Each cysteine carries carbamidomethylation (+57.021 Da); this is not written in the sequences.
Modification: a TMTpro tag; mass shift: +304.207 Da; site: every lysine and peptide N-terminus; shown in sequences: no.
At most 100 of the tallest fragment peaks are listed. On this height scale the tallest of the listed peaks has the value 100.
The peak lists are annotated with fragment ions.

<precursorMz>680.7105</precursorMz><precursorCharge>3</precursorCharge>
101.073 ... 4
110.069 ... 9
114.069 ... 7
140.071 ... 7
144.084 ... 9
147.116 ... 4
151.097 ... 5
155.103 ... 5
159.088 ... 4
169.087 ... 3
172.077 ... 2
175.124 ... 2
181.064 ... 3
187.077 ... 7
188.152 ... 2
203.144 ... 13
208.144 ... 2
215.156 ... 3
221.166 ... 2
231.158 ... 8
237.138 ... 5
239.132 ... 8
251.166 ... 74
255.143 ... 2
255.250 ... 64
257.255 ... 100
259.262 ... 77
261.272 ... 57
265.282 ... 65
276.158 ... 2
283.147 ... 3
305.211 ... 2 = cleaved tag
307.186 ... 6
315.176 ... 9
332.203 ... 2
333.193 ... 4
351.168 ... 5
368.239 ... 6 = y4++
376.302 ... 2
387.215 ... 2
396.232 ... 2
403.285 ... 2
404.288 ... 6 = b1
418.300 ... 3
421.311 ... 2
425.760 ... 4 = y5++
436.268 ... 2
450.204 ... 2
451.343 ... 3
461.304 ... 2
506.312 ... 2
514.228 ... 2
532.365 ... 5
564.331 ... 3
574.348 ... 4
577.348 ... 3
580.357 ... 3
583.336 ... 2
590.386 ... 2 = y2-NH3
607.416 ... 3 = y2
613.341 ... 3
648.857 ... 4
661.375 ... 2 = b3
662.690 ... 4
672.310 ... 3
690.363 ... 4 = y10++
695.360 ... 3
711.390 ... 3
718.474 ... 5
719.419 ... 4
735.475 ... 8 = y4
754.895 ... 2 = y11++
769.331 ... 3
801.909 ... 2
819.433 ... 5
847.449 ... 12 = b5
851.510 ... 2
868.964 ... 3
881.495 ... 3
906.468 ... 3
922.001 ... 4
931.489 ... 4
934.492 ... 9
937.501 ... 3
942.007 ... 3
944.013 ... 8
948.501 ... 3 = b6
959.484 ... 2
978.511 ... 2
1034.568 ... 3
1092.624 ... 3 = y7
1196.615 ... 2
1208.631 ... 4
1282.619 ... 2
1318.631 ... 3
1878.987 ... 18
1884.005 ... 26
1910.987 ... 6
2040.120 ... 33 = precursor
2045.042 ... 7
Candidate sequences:
1) VQEGETIEDGAKR, probability 0.90
Mods: only the fixed ones
Error: -2.3 ppm
Matched intensity: 10%
Bond coverage: 8 of 12
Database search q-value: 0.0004

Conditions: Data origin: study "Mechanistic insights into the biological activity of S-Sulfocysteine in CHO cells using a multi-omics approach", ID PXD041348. The sample was obtained from Cricetulus griseus. Recorded for this sample: run type: fraction series; strain: CHO-K1 GS; material: cells; extract: tryptic peptides, high pH reversed-phase fraction; fraction: fraction 1. Proteins were cut into peptides with trypsin. Spectra were acquired on timsTOF Pro.